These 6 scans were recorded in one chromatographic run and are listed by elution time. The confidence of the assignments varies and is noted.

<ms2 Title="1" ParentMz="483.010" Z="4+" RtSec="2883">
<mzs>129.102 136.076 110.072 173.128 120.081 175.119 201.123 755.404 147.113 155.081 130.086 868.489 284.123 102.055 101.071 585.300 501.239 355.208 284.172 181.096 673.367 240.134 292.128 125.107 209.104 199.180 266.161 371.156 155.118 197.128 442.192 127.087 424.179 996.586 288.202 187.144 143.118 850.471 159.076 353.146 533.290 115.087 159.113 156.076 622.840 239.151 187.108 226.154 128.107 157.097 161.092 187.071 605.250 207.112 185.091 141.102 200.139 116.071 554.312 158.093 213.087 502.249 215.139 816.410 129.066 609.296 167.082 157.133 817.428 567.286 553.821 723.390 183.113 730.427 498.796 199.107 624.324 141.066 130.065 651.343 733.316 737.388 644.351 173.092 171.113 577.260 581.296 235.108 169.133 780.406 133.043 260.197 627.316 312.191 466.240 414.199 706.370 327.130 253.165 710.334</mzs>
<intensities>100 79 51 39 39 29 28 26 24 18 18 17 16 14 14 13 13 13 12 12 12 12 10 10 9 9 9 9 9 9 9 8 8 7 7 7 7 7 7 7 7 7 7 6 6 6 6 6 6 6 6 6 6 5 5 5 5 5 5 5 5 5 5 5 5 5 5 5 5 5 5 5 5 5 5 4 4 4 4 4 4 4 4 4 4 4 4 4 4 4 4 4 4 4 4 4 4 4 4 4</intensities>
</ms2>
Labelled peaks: y1-H2O (129.10); Y immonium (136.08); H immonium (110.07); a2 (173.13); b2 (201.12); y7 (755.40); y1 (147.11); y1-NH3 (130.09); y8 (868.49); int(PGE) (284.12); E immonium (102.06); Q immonium (101.07); y5 (585.30); y3 (355.21); y2 (284.17); y2-H2O (266.16); int(SPGE) (371.16); int(PGESA) (442.19); y9 (996.59); y8-H2O (850.47); y10-NH3²⁺ (554.31); y5-H2O (567.29); y10-H2O²⁺ (553.82); b14²⁺ (723.39); b2-H2O (183.11); y9²⁺ (498.80); y7-H2O (737.39); y11²⁺ (644.35); y4-H2O (466.24)
Best match: LSPGESAYQKLGLTEAHK
Conf.: 0.99
Also possible: none
Bonds covered: 10 of 17
Measured neutral mass: 1928.011 Da
Order not shown by the fragments: L1-S2, P3-A7, Y8-Q9, G12-L13

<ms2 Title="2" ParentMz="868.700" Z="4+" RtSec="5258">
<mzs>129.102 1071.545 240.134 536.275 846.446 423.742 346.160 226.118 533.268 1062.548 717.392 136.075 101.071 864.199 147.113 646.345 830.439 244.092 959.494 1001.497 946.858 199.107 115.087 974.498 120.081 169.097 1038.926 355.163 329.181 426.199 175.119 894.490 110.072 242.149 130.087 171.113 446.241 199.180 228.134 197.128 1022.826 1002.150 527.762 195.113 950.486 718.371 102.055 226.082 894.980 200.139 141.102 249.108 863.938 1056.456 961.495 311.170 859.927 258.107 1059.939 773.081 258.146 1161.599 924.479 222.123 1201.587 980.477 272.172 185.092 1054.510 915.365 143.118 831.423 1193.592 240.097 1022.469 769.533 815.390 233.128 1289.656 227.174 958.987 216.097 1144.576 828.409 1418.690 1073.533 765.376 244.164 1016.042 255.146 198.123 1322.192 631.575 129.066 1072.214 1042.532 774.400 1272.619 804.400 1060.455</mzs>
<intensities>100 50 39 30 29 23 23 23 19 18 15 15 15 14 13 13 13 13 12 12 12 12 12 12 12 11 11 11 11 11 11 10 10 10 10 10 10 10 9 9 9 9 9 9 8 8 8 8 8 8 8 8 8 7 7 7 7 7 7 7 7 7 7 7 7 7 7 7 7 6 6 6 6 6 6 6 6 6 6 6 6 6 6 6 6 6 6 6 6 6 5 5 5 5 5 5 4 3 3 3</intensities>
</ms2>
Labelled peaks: y1-H2O (129.10); b2-H2O (240.13); y7²⁺ (423.74); y9 (1062.55); Q immonium (101.07); precursor-NH3⁴⁺ (864.20); y1 (147.11); y14²⁺ (830.44); y16²⁺+i (959.49); b3 (329.18); y15²⁺ (894.49); y1-NH3 (130.09); y16-NH3²⁺ (950.49); a1 (102.06); precursor-H2O⁴⁺ (863.94); y8 (961.50); b3-H2O (311.17); b2 (258.15); y10 (1161.60); b8-H2O (924.48); y11 (1289.66); y16²⁺ (958.99); y10-NH3 (1144.58); y13-NH3²⁺ (765.38)
Best match: EKAENEKIQNEQLEKLQEQVTDLRSQNTK isolated at M+1
Conf.: 0.80
Also possible: none
Measured neutral mass: 3470.771 Da (M+1 peak)

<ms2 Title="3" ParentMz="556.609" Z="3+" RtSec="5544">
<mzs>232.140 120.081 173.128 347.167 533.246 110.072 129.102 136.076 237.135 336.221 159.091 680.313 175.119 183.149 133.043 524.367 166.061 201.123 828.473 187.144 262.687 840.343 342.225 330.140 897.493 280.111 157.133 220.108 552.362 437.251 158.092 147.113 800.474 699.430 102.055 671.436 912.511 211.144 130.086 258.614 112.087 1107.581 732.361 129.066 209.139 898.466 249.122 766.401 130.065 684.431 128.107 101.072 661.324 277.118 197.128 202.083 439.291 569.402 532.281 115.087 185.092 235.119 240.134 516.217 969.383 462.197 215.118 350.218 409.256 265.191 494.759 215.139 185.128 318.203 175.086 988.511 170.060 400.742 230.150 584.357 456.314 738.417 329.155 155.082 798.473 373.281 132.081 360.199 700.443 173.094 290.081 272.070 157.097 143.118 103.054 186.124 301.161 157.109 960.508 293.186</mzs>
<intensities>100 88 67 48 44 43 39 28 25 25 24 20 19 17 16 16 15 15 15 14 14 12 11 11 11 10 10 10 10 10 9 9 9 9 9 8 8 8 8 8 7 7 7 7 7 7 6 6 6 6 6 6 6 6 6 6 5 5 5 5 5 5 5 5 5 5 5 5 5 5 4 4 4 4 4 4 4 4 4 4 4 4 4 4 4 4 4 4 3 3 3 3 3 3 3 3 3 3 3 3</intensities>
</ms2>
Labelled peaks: y2 (232.14); F immonium (120.08); y3 (347.17); y4 (533.25); W immonium (159.09); y5 (680.31); y1 (175.12); int(PI-CO) (183.15); C(cam) immonium (133.04); a5 (524.37); b7 (828.47); y6 (840.34); b3 (342.23); y3-NH3 (330.14); b5 (552.36); y1-NH3 (158.09); a7 (800.47); b6 (699.43); E immonium (102.06); a6 (671.44); int(PI) (211.14); y4-NH3²⁺ (258.61); R-NH3 immonium (112.09); int(FE-CO) (249.12); b10²⁺ (661.32); int(FE) (277.12); y4-NH3 (516.22); y7 (969.38); b6²⁺ (350.22); b8²⁺ (494.76); b8 (988.51); y3-H2O (329.16); int(EC(+57.02)) (290.08); int(EC(+57.02)-H2O) (272.07); b2 (186.12); y1-H2O (157.11); a8 (960.51)
Best match: GKRPIFEC(+57.02)FWN(+0.98)GR
Conf.: 0.99
Also possible: none
Bonds covered: 10 of 12
Measured neutral mass: 1666.805 Da
Order not shown by the fragments: G1-K2, P4-I5

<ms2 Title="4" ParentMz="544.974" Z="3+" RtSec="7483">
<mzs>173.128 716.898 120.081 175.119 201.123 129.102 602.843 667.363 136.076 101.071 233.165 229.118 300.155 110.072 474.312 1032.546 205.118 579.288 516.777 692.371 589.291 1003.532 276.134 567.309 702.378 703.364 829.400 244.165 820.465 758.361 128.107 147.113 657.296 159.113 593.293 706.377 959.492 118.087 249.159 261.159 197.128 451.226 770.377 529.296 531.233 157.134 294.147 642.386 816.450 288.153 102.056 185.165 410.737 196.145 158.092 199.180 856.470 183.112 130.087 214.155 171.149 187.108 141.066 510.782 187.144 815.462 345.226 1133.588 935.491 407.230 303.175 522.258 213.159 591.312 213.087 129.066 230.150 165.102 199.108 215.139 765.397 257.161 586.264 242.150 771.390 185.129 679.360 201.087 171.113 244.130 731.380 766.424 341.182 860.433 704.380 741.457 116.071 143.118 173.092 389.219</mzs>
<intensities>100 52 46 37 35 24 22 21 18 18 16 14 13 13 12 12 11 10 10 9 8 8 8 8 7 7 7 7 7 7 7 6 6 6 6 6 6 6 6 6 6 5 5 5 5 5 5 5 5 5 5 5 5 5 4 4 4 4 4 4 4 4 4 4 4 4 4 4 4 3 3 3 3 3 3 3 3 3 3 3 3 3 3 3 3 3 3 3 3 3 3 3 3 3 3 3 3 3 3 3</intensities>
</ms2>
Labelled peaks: a2 (173.13); y12²⁺ (716.90); F immonium (120.08); y1 (175.12); b2 (201.12); y10²⁺ (602.84); y11²⁺ (667.36); Q immonium (101.07); int(LF-CO) (233.17); int(VE) (229.12); int(VEA) (300.16); y8-NH3 (1003.53); int(FQ) (276.13); int(LF) (261.16); int(AL-CO) (157.13); E immonium (102.06); int(LV-CO) (185.17); y1-NH3 (158.09); y7-NH3 (856.47); b2-H2O (183.11); y8²⁺ (510.78); int(LV) (213.16); y2-NH3 (257.16); int(AL) (185.13); int(EA) (201.09); int(EA-CO) (173.09); int(LFQ) (389.22)
Best match: TVVEALFQRDSLVR
Conf.: 0.99
Also possible: none
Bonds covered: 5 of 13
Measured neutral mass: 1631.900 Da
Order not shown by the fragments: T1-V2, A5-L6, F7-V13

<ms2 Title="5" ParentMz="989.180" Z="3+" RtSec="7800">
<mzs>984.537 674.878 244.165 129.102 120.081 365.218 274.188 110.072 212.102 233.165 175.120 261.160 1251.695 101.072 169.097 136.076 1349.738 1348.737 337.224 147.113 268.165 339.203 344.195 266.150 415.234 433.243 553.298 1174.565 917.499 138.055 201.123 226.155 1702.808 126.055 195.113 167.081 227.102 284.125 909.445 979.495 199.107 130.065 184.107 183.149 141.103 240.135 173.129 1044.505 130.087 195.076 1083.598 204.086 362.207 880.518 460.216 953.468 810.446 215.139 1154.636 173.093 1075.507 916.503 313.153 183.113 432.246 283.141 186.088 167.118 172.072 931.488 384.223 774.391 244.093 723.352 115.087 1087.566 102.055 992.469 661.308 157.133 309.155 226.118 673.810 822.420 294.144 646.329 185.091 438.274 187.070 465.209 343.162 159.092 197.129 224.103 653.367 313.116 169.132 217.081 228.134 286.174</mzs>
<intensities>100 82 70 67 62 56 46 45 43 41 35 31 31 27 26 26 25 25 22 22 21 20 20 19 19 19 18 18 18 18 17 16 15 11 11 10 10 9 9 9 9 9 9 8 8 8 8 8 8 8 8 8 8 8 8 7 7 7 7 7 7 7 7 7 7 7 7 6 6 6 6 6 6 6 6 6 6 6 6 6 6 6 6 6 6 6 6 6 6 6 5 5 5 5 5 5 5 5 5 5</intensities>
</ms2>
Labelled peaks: y9 (984.54); y13²⁺ (674.88); y2 (244.17); y1-H2O (129.10); F immonium (120.08); int(PPAV) (365.22); a2 (233.17); b2 (261.16); y12 (1251.70); Q immonium (101.07); y13+i (1349.74); y13 (1348.74); y1 (147.11); int(PAV) (268.17); int(PLQ) (339.20); b3-H2O (344.20); int(PPA) (266.15); b4-H2O (415.23); b4 (433.24); int(PLQVD) (553.30); y2-H2O (226.16); y1-NH3 (130.09); y10 (1083.60); b3 (362.21); y11 (1154.64); y4 (432.25); y7 (774.39); b21-H2O²⁺ (1087.57); E immonium (102.06); y16-H2O²⁺ (822.42); y6 (646.33); int(VPLQ) (438.27); int(QVD) (343.16); int(LTA) (286.17)
Best match: FLTALGNEKQSDTPN(+0.98)PPAVPLQVDSTPK
Conf.: 0.30
Also possible: FLTALGNEKQSDTPNPPAVPLQVDSTPK isolated at M+1 - 0.20; FLTALGN(+0.98)EKQSDTPNPPAVPLQVDSTPK - 0.20; FLTALGNEKQ(+0.98)SDTPNPPAVPLQVDSTPK - 0.15
Measured neutral mass: 2964.518 Da

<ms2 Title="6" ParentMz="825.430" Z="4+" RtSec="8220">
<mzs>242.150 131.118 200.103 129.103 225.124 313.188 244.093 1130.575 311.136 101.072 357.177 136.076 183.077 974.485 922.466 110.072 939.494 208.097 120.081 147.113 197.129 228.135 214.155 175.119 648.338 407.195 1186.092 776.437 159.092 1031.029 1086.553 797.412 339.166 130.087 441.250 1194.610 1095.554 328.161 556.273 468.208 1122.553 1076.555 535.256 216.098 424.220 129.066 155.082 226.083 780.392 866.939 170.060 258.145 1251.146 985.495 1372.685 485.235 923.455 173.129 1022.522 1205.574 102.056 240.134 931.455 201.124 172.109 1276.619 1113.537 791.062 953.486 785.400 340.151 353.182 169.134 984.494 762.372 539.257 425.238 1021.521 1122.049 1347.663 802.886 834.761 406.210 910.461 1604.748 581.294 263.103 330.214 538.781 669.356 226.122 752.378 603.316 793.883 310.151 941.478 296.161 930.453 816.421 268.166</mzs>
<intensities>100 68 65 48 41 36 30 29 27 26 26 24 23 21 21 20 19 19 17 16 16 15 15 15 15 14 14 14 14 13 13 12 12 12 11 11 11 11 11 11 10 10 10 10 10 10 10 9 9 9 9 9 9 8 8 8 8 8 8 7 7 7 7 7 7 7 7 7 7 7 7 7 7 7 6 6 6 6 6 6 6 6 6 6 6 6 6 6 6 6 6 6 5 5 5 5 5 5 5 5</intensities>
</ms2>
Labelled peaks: b2 (242.15); int(QA) (200.10); y1-H2O (129.10); b2-NH3 (225.12); b3 (313.19); int(NE) (244.09); y19²⁺ (1130.58); Q immonium (101.07); int(LNE) (357.18); Y immonium (136.08); y16²⁺ (974.49); y7-NH3 (922.47); H immonium (110.07); y7 (939.49); y1 (147.11); int(LN) (228.14); a2 (214.16); y5 (648.34); y3 (407.20); y20-NH3²⁺ (1186.09); y6 (776.44); y17²⁺ (1031.03); y18-NH3²⁺ (1086.55); b7 (797.41); int(LNE-H2O) (339.17); y1-NH3 (130.09); b4 (441.25); y20²⁺ (1194.61); int(QAQ) (328.16); y19-NH3²⁺+i (1122.55); y8 (1076.56); y4 (535.26); int(SQ) (216.10); b4-NH3 (424.22); int(NE-H2O) (226.08); b7-NH3 (780.39); y14²⁺ (866.94); y2-H2O (258.15); y21²⁺ (1251.15); y23²⁺ (1372.69); int(QLNE) (485.24); int(LS-CO) (173.13); y17-NH3²⁺ (1022.52); E immonium (102.06); int(LS) (201.12); int(QA-CO) (172.11); y10 (1276.62); b9-NH3 (1021.52); y19-NH3²⁺ (1122.05); y11 (1347.66); y13²⁺ (802.89); y8²⁺ (538.78); y13-H2O²⁺ (793.88); b3-NH3 (296.16)
Best match: LQAQLNELQAQLSQKEQAAEHYKLQMEK isolated at M+1
Conf.: 0.90
Also possible: none
Bonds covered: 20 of 27
Measured neutral mass: 3297.691 Da (M+1 peak)
Order not shown by the fragments: L1-Q2, N6-E7, A10-Q11, S13-Q14, E16-Q17, A19-E20, M26-E27

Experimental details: The biological material was derived from Homo sapiens. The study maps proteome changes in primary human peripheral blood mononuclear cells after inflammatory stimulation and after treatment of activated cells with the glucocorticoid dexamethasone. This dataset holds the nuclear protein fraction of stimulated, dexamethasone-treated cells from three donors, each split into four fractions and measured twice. Recorded for this sample: material: peripheral blood mononuclear cells; treatment: inflammatory stimulation plus dexamethasone; extract: nuclear proteins; method: Q Exactive LC-MS/MS. Digestion of the proteins employed trypsin. Dissociation method: HCD.